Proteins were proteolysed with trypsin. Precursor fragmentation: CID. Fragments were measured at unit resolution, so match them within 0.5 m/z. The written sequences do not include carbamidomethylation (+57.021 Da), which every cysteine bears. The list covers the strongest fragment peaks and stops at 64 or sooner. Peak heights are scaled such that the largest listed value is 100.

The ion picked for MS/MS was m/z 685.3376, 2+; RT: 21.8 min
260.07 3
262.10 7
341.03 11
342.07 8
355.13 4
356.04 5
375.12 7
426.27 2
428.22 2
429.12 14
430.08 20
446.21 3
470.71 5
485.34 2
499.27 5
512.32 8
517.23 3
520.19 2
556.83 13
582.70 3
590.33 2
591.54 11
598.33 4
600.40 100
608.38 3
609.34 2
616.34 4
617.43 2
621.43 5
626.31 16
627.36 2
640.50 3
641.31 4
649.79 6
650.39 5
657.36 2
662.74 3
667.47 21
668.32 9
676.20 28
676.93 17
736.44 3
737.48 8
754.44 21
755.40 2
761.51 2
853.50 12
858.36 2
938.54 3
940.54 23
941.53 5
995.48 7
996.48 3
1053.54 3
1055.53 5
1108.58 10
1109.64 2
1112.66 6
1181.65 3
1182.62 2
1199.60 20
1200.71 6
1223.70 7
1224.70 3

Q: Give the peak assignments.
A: 262.10 -> y2 +DK, 375.12 -> y3 +I, 512.32 -> y4 +H, 626.31 -> y5 +N, 754.44 -> y6 +Q, 853.50 -> y7 +V, 940.54 -> y8 +S, 1055.53 -> y9 +D, 1112.66 -> y10 +G, 556.83 -> y10 2+, 1199.60 -> y11 +S, 600.40 -> y11 2+, 430.08 -> b5, 517.23 -> b6 +S, 616.34 -> b7 +V, 858.36 -> b9 +QN, 995.48 -> b10 +H, 1108.58 -> b11 +I, 1223.70 -> b12 +D, 608.38 -> y5-H2O, 736.44 -> y6-H2O, 737.48 -> y6-NH3, 1181.65 -> y11-H2O, 591.54 -> y11-H2O 2+, 499.27 -> b6-H2O, 598.33 -> b7-H2O, 676.20 -> parent-H2O 2+, 627.36 -> y5 13C, 755.40 -> y6 13C, 941.53 -> y8 13C, 996.48 -> b10 13C, 1109.64 -> b11 13C, 1200.71 -> y11 13C, 1224.70 -> b12 13C

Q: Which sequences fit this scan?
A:
1) AVSGDSVQNHIDK	0.99

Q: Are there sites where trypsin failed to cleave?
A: No.

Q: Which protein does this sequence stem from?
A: Lichenan-specific phosphotransferase enzyme IIB component (licB, P46318), residues 35 to 47.

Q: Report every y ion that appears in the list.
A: y2, y3, y4, y5, y6, y7, y8, y9, y10 and y11.